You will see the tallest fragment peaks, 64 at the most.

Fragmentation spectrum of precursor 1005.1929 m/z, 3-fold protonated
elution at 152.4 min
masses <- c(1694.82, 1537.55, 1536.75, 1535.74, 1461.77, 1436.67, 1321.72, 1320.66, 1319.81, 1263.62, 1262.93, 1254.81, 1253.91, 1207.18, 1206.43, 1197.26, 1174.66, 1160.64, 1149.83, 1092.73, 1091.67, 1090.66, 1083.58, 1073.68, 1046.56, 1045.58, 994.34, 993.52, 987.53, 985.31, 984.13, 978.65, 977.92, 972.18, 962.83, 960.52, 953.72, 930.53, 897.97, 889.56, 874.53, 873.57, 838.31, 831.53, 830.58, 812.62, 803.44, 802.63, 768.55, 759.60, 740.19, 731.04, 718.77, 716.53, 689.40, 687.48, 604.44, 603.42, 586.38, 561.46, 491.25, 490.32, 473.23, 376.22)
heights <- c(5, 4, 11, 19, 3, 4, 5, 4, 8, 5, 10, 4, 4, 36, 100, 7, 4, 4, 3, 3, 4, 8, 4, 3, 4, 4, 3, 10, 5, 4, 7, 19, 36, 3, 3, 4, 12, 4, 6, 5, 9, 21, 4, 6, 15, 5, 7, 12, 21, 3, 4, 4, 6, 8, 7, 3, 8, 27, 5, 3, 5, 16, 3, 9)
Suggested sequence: (+229.16)-LFAQLAGDDM(+15.99)EVSATELM(+15.99)NILNK(+229.16) (0.99)
PTMs: a TMT 6/10/11-plex tag on the N-terminus, oxidation on M10, oxidation on M18 and a TMT 6/10/11-plex tag on K23
Formula: C125[13C]8H219N29[15N]2O43S2
Calculated mass: 3012.5554 Da
Precursor error: +0.5 ppm
Intensity explained: 67%
Bond coverage: 15 of 22
Organism: Homo sapiens
Residues whose order the peaks leave open: L1-A3, M10-E11, S13-T15, L17-M18, L21-N22
Annotated peaks:
* 376.22 = y1
* 603.42 = y3
* 716.53 = y4
* 830.58 = y5
* 1090.66 = y7
* 561.46 = b3
* 689.40 = b4
* 802.63 = b5
* 873.57 = b6
* 930.53 = b7
* 1045.58 = b8
* 1160.64 = b9
* 1436.67 = b11
* 718.77 = b11++
* 1535.74 = b12
* 768.55 = b12++
* 897.97 = b15++
* 1206.43 = b20++
* 1319.81 = b22++
* 586.38 = y3-NH3
* 812.62 = y5-H2O
* 960.52 = y6-NH3
* 1073.68 = y7-NH3
* 1461.77 = y11-NH3
* 731.04 = y11-H2O++
* 953.72 = b16-H2O++
* 1083.58 = b18-H2O++
* 1197.26 = b20-H2O++
* 490.32 = y2 or b2
* 1262.93 = y21++ or b21++
* 604.44 = y3 isotope
* 803.44 = b5 isotope
* 831.53 = y5 isotope
* 874.53 = b6 isotope
* 1091.67 = y7 isotope
* 1536.75 = b12 isotope

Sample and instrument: Material from Homo sapiens was analysed. The sample: fraction: 2. The protease here was trypsin. Instrument and fragmentation method: Orbitrap Fusion Lumos, CID. Fragment masses are of low resolution, good to about 0.5 m/z.